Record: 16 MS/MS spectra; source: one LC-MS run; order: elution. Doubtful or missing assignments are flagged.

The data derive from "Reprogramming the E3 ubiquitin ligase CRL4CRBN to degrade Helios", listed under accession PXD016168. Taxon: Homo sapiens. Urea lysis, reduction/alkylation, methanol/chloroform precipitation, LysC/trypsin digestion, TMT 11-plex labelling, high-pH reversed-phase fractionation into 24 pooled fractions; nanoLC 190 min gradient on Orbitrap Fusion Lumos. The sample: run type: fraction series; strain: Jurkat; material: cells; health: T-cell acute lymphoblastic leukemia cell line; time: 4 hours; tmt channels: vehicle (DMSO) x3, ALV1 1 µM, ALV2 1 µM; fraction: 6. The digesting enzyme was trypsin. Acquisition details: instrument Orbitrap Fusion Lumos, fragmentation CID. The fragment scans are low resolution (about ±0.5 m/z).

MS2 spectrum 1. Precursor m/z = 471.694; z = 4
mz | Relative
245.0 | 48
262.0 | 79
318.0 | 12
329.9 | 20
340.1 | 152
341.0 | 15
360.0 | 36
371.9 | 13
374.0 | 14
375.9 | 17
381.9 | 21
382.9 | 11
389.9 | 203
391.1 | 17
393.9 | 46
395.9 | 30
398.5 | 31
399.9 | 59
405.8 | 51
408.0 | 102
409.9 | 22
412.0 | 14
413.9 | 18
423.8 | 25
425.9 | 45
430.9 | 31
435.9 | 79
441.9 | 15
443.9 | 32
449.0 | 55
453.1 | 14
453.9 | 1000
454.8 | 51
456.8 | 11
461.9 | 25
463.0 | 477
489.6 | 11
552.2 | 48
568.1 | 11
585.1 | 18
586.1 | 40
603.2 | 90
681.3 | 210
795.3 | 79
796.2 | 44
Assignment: unidentified

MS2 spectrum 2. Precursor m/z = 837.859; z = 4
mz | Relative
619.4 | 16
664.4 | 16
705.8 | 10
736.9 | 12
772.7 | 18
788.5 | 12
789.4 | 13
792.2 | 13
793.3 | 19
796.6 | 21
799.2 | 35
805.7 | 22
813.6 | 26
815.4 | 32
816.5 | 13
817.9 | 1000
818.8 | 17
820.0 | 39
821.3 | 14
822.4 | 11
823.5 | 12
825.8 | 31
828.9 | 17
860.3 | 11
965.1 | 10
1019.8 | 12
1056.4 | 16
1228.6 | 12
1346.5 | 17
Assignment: unidentified

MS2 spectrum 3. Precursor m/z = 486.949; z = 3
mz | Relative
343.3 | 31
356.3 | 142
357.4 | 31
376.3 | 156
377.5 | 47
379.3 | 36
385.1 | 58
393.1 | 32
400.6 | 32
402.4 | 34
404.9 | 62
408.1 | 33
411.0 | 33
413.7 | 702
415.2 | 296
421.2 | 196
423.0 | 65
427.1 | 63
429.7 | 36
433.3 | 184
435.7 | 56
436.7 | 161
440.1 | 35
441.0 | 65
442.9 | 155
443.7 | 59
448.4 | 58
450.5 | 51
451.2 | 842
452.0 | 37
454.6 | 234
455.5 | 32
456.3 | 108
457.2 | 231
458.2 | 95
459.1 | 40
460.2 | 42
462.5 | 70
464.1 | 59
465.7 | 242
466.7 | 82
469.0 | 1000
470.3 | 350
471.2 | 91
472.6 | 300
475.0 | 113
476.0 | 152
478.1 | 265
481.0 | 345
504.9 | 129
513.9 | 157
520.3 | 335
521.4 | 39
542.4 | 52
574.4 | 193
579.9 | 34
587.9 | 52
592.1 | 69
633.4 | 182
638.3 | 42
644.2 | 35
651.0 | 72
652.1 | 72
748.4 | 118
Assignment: [TMT6plex]-ATTAHDLSGK[TMT6plex] - 0.95
Matched peaks: 356.3 = b5++; 376.3 = y1; 413.7 = b6++; 433.3 = y2; 470.3 = b7++; 481.0 = parent-H2O+++; 504.9 = b8-H2O++; 513.9 = b8++; 520.3 = y3; 521.4 = y3 iso1; 574.4 = b4; 633.4 = y4; 748.4 = y5

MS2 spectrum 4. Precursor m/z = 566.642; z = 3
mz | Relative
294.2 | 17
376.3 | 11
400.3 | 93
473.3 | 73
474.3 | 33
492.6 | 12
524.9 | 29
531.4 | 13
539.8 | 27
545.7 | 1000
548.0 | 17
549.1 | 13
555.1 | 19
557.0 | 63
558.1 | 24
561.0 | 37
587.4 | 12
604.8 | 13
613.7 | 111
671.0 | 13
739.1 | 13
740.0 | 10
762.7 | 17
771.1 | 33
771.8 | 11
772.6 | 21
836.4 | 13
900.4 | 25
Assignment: no reliable match

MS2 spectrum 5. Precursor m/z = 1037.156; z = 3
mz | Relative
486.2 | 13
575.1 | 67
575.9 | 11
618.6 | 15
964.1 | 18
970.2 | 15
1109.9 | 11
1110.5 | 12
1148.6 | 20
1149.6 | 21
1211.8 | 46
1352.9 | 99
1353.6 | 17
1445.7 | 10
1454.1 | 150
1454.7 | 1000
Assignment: unknown

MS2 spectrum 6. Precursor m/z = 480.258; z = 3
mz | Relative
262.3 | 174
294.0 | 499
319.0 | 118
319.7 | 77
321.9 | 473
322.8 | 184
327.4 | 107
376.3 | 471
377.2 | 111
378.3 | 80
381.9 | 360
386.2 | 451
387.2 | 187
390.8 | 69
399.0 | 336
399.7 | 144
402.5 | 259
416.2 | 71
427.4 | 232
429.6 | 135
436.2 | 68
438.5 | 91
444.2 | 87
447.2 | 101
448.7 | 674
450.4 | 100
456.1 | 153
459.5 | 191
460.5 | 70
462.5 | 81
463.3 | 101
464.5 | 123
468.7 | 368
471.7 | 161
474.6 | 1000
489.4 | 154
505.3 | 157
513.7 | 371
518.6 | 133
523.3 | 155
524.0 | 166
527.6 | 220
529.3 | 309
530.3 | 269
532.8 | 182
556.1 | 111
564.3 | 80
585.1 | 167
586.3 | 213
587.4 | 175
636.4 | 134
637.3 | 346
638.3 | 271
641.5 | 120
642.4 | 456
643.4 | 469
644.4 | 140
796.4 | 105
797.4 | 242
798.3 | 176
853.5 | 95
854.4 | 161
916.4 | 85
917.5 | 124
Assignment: [TMT6plex]-WLLC[Carbamidomethyl]GGHGGPR - 0.80
Matched peaks: 262.3 = y5++; 319.7 = y7++; 386.2 = y4; 399.0 = y8++; 416.2 = b1; 456.1 = y9++; 474.6 = parent-H2O+++; 523.3 = y5; 529.3 = b2; 637.3 = y7; 642.4 = b3; 797.4 = y8

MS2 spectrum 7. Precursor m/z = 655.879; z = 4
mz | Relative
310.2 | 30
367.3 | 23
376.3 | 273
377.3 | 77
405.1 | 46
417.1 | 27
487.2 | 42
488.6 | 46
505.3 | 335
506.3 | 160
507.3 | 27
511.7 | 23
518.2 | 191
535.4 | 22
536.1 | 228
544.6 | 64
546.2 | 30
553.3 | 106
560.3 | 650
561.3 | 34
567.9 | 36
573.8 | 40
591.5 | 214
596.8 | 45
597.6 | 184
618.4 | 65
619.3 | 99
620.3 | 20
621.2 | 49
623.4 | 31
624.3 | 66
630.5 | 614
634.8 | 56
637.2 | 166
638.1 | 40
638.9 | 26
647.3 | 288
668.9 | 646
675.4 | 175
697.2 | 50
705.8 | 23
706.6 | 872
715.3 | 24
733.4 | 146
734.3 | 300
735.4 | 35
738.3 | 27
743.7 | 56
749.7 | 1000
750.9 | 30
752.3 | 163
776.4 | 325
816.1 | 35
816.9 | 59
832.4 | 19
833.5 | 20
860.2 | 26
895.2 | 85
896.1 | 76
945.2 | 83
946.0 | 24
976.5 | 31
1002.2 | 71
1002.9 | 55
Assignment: [TMT6plex]-HLK[TMT6plex]PEQPADGVSAVDLEK[TMT6plex] - 0.85
Matched peaks: 376.3 = y1; 377.3 = y1 iso1; 505.3 = y2; 618.4 = y3; 630.5 = b14+++; 733.4 = y4; 752.3 = y17+++; 816.1 = b11++; 832.4 = y5; 895.2 = b13++; 1002.2 = b15++

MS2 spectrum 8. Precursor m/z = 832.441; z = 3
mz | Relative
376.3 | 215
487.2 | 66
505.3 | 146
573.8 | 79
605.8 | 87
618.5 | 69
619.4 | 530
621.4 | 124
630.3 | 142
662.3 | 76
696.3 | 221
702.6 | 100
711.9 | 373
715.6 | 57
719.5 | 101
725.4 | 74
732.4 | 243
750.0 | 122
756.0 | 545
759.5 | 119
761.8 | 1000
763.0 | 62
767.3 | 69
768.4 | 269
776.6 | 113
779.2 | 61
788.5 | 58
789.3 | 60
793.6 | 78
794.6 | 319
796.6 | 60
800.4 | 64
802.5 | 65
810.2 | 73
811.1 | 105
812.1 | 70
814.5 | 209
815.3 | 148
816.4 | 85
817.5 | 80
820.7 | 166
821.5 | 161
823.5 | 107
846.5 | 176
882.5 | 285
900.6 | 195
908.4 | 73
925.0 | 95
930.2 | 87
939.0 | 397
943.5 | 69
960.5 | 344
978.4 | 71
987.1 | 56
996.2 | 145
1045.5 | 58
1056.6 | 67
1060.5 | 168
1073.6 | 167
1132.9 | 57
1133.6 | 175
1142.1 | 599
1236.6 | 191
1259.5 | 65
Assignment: no reliable match

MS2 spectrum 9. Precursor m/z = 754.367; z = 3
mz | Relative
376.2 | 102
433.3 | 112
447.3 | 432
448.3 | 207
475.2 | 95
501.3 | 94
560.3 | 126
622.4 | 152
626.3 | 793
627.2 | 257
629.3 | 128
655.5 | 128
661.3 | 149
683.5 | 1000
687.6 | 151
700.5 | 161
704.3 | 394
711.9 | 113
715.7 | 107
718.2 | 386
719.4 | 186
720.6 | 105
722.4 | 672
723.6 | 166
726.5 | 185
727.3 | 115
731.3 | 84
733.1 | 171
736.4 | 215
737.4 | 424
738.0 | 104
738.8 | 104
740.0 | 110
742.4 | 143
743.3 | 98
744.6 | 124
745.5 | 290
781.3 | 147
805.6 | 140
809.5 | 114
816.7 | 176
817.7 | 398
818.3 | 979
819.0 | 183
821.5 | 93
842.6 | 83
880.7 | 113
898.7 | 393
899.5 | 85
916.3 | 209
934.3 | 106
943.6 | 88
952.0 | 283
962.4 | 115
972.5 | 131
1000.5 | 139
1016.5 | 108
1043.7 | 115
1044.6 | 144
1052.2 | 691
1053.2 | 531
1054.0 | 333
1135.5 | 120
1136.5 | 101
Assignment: unidentified

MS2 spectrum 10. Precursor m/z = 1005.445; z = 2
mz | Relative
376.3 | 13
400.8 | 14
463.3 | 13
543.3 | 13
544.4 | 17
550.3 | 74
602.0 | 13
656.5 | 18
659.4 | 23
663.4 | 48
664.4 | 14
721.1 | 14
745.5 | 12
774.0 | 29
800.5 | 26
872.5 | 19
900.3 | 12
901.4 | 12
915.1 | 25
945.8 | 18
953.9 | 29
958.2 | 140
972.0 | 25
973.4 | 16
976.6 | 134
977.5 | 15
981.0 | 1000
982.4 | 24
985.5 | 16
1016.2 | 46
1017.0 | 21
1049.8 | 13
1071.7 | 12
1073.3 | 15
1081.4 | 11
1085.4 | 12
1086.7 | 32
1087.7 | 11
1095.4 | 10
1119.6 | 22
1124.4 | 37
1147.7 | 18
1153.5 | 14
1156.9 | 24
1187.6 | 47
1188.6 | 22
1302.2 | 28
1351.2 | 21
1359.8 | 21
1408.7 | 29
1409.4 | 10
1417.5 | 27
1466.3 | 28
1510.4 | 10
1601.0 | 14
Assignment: none found

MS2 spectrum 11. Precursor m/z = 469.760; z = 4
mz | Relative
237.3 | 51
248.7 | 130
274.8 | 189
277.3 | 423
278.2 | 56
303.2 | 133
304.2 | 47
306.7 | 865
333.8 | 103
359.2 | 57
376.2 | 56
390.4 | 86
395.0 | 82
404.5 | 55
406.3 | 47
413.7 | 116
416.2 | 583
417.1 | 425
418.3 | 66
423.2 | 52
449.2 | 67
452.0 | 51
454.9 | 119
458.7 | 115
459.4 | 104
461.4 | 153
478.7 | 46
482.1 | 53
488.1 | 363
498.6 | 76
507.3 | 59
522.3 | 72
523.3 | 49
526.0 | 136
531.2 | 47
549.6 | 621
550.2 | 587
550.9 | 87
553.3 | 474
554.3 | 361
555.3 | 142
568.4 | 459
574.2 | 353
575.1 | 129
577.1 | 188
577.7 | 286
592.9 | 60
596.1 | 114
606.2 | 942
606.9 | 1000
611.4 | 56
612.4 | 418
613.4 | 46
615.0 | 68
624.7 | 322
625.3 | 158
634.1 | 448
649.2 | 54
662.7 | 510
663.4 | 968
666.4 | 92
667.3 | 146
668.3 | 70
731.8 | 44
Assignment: no confident match

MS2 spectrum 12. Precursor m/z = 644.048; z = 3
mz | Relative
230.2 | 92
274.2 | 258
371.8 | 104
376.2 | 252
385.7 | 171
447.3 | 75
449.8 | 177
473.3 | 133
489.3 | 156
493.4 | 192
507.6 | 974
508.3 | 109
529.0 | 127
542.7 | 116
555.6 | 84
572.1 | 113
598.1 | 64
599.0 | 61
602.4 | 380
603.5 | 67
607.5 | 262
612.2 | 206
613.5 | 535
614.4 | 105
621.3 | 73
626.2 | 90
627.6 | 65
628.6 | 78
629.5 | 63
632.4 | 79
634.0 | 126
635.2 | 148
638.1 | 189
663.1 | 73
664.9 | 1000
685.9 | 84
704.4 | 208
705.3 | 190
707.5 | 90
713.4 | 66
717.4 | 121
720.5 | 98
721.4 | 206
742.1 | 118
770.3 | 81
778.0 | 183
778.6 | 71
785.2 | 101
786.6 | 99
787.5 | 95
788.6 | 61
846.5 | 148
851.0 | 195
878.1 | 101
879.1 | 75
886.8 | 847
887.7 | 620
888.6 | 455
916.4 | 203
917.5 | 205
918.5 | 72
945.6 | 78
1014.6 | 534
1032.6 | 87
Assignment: unknown

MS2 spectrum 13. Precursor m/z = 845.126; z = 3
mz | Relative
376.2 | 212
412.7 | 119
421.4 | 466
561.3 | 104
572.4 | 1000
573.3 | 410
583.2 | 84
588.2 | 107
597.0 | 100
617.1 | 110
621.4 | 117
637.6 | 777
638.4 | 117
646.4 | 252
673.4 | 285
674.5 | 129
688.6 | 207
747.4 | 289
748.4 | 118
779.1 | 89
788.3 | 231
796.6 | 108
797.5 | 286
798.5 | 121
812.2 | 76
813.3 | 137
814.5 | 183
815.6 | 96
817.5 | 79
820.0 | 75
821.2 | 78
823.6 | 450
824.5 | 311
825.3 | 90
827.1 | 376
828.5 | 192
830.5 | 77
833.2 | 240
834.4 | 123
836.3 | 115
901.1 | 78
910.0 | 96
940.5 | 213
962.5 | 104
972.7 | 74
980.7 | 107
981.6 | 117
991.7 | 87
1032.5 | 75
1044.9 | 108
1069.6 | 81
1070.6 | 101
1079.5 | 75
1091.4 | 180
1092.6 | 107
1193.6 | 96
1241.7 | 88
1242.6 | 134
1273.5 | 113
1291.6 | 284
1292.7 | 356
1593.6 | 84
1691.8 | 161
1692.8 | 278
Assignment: unassigned

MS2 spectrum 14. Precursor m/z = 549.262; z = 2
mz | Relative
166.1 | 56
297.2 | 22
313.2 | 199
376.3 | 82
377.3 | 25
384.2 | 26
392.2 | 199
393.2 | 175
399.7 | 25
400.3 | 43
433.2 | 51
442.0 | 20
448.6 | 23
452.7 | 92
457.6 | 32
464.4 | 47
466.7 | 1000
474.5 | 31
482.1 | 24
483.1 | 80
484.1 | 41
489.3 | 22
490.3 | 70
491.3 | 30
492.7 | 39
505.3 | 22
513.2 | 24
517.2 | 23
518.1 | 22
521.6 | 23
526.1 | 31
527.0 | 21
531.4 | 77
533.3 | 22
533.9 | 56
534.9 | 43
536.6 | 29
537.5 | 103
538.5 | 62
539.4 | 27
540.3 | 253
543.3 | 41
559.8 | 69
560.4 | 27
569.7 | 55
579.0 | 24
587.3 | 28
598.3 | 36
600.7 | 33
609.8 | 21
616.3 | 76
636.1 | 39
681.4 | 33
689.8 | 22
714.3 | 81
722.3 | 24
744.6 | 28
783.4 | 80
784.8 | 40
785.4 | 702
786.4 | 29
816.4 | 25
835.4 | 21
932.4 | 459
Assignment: unidentified

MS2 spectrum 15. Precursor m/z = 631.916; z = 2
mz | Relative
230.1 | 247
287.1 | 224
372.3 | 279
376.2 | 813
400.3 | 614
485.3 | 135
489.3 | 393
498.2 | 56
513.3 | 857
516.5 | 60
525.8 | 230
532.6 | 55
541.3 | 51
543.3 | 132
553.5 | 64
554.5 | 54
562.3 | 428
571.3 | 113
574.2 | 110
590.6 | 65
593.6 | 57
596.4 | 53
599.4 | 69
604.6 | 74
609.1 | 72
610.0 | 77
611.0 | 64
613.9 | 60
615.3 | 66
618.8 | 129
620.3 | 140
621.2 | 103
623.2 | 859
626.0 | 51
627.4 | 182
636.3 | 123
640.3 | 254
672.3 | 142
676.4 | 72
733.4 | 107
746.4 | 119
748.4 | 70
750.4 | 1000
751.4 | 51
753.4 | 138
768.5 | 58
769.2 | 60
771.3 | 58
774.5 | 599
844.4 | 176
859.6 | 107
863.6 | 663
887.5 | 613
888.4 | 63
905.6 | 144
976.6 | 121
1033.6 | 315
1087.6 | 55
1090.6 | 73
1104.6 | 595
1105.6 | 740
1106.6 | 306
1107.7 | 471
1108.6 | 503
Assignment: no confident match

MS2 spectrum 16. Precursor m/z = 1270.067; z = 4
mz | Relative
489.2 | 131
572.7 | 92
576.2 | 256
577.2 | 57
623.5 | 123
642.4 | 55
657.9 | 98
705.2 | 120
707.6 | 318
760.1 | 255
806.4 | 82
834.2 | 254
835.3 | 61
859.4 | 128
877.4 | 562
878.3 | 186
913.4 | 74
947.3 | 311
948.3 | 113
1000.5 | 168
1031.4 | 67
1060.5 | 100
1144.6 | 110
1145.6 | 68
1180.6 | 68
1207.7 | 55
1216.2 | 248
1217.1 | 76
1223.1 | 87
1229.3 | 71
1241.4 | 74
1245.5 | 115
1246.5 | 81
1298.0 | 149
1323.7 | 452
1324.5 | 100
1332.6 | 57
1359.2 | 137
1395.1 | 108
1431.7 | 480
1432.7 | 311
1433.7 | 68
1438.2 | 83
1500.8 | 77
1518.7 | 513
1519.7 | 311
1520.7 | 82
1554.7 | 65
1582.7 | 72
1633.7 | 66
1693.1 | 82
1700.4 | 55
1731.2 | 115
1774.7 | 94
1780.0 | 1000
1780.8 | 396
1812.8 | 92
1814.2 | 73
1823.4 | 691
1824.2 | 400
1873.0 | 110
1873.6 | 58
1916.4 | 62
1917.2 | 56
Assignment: unknown